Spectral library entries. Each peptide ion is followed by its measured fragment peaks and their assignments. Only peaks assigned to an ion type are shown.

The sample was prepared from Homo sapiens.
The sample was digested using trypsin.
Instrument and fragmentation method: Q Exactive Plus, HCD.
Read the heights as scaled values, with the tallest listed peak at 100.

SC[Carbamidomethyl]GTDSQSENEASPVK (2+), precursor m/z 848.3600
101.071; 5 "Imm-Q" / 129.102; 16 "y1-H2O" / 130.086; 13 "y1-NH3" / 131.081; 12 "internal-GT-CO" / 133.043; 5 "Imm-C(cam)" / 147.113; 32 "y1" / 159.076; 8 "internal-GT" / 169.134; 11 "internal-PV-CO" / 197.128; 11 "internal-PV" / 203.065; 5 "internal-DS"
216.099; 4 "internal-SQ" / 218.058; 4 "internal-C[Carbamidomethyl]G" / 220.075; 28 "a2" / 246.181; 11 "y2" / 248.069; 75 "b2" / 301.095; 6 "internal-C[Carbamidomethyl]GT-H2O" / 305.091; 25 "b3" / 319.107; 10 "internal-C[Carbamidomethyl]GT" / 331.125; 5 "internal-DSQ" / 343.233; 100 "y3"
388.127; 9 "b4-H2O" / 406.138; 12 "b4" / 412.257; 4 "y4-H2O" / 430.266; 66 "y4" / 434.134; 11 "internal-C[Carbamidomethyl]GTD" / 501.303; 31 "y5" / 503.153; 17 "b5-H2O" / 521.165; 18 "b5" / 590.185; 5 "b6-H2O" / 630.344; 12 "y6"
736.257; 5 "b7" / 744.387; 36 "y7" / 855.413; 6 "y8-H2O" / 873.428; 29 "y8" / 960.463; 84 "y9" / 1071.499; 18 "y10-NH3" / 1088.527; 19 "y10" / 1175.547; 46 "y11" / 1290.583; 33 "y12" / 1391.624; 12 "y13"
1431.612; 13 "y14-NH3" / 1448.645; 45 "y14"
Match confidence: 99%

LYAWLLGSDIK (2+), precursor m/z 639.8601
129.102; 18 "y1-H2O" / 130.086; 8 "y1-NH3" / 136.076; 100 "Imm-Y" / 143.118; 4 "internal-LG-CO" / 147.113; 16 "y1" / 159.091; 23 "Imm-W" / 171.112; 5 "internal-LG" / 199.180; 26 "internal-LL-CO" / 207.112; 3 "internal-YA-CO" / 227.175; 16 "internal-LL"
230.129; 6 "internal-AW-CO" / 235.105; 2 "internal-YA" / 242.186; 2 "y2-H2O" / 249.159; 72 "a2" / 258.123; 17 "internal-AW" / 260.087; 4 "internal-GSD" / 260.197; 20 "y2" / 272.176; 6 "internal-WL-CO" / 277.154; 41 "b2" / 300.173; 5 "internal-WL"
348.192; 15 "b3" / 371.207; 14 "internal-AWL" / 373.173; 11 "internal-LGSD" / 375.224; 6 "y3" / 421.187; 6 "internal-YAW" / 462.255; 6 "y4" / 470.275; 4 "internal-WLLG" / 484.294; 3 "internal-AWLL" / 501.269; 2 "y5-H2O" / 506.278; 3 "a4"
519.277; 28 "y5" / 534.271; 5 "b4" / 614.354; 2 "y6-H2O" / 619.356; 2 "a5" / 632.361; 33 "y6" / 647.356; 3 "b5" / 745.445; 32 "y7" / 931.524; 19 "y8" / 1002.561; 31 "y9" / 1165.626; 7 "y10"
Match confidence: 99%